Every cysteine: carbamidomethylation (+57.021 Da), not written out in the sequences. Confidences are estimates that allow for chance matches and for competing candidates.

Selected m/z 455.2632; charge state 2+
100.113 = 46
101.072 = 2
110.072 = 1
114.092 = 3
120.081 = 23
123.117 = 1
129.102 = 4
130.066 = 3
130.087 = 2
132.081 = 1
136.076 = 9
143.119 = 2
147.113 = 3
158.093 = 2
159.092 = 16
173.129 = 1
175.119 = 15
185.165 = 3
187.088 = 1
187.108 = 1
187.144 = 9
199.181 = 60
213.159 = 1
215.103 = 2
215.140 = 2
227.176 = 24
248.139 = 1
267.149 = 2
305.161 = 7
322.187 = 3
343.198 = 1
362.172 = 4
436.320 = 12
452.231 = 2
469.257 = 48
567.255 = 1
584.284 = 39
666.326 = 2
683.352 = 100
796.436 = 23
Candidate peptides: {"LLVDFFR": 0.99}
Precursor error: -0.2 ppm
Matched intensity: 75%
Backbone bonds with an ion: 6 of 6
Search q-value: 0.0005
Species: Trypanosoma brucei
Residues the ladder does not order: none
Annotation: 175.119: y_1 | 322.187: y_2 | 469.257: y_3 | 584.284: y_4 | 683.352: y_5 | 796.436: y_6 | 227.176: b_2 | 158.093: y_1-NH3 | 305.161: y_2-NH3 | 452.231: y_3-NH3 | 567.255: y_4-NH3 | 666.326: y_5-NH3 | 199.181: a_2 | 185.165: internal-LV-CO | 187.108: internal-VD-CO | 213.159: internal-LV | 215.103: internal-VD | 362.172: internal-VDF | 120.081: imm F

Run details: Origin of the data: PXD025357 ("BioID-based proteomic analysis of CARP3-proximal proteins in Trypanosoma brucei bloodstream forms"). Sample species: Trypanosoma brucei. Recorded for this sample: material: cells; time: bloodstream form. Digestion protease: trypsin. Analysis was carried out on Q Exactive. The peak lists were processed by MaxQuant, which moves fragments of known charge to their 1+ m/z.